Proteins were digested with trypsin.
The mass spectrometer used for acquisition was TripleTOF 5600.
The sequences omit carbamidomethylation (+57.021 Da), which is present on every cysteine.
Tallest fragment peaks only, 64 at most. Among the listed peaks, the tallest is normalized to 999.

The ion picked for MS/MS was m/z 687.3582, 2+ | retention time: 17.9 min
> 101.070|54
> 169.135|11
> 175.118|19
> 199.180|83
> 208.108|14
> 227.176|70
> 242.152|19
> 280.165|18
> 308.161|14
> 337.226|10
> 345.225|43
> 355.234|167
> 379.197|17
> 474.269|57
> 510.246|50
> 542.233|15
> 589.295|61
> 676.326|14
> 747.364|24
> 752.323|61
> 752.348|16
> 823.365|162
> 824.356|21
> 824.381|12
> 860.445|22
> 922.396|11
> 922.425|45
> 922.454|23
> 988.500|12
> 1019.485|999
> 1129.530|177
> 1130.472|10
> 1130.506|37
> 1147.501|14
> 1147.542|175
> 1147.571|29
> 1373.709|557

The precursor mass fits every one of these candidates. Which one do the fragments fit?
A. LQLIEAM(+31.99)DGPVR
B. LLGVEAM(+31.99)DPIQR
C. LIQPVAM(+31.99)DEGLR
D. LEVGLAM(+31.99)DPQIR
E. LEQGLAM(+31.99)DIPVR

C, that is, LIQPVAM(+31.99)DEGLR. b and y ion matches: 5 for A, 3 for B, 12 for C, 1 for D and 1 for E.

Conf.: 90%
What each peak is: 1019.49 y9 | 1373.71 p | 1129.53 y10-H2O | 1147.54 y10 | 355.23 b3 | 823.37 y7 | 199.18 a2 | 227.18 b2 | 589.30 y5 | 752.32 y6 | 474.27 y4 | 101.07 Imm-Q | 510.25 y9++ | 922.43 y8 | 345.23 y3 | 1130.51 y10-NH3 | 824.36 y7 M+1 | 242.15 int IQ | 175.12 y1 | 824.38 y7 M+1 | 337.23 b3-H2O